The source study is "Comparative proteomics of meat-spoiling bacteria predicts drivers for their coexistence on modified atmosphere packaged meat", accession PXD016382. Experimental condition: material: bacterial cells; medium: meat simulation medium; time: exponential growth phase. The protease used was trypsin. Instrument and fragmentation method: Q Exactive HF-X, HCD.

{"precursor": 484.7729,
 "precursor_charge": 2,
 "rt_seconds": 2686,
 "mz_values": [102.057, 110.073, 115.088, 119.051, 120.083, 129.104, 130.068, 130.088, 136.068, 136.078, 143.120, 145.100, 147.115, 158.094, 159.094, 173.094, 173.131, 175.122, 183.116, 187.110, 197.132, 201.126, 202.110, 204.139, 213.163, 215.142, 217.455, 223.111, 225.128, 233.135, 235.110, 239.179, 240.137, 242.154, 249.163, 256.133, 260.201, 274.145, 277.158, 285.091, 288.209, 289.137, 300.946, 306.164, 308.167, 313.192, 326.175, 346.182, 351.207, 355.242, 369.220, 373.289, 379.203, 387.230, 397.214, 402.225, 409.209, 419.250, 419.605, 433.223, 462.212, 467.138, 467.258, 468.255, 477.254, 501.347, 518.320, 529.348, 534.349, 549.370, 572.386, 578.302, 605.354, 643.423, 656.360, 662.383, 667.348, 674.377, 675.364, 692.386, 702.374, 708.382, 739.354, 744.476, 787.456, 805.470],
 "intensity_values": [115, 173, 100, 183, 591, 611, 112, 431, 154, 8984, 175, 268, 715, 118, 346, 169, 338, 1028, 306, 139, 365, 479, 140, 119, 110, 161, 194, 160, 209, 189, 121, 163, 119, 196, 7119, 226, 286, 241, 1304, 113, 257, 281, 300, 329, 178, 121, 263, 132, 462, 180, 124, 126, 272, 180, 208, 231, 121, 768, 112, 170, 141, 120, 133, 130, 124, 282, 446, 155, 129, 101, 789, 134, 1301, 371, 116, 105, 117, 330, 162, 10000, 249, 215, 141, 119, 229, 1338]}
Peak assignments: y6 (692.386), immonium Y (136.078), a2 (249.163), y7 (805.470), b2 (277.158), y5 (605.354), y1 (175.122), y3 (419.250), int LS (201.126), y4 (518.320), int LS-CO (173.131), y6-H2O (674.377), y2 (306.164), int LS-H2O (183.116), y2-NH3 (289.137), int SSV (274.145), y3-NH3 (402.225), y7-H2O (787.456), int SSV-H2O (256.133), int LSSV (387.230), y6-NH3 (675.364), int SV (187.110), b3-H2O (346.182), y1-NH3 (158.094), int VL (213.163)
Rank 1: YLSSVLMR, probability 0.95
Chemical formula: C43H73N11O12S | Precursor mass error: +15.6 ppm | Share of listed intensity explained: 73% | Bond coverage: 7 of 7 | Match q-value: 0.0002 | Observed mass: 967.531 Da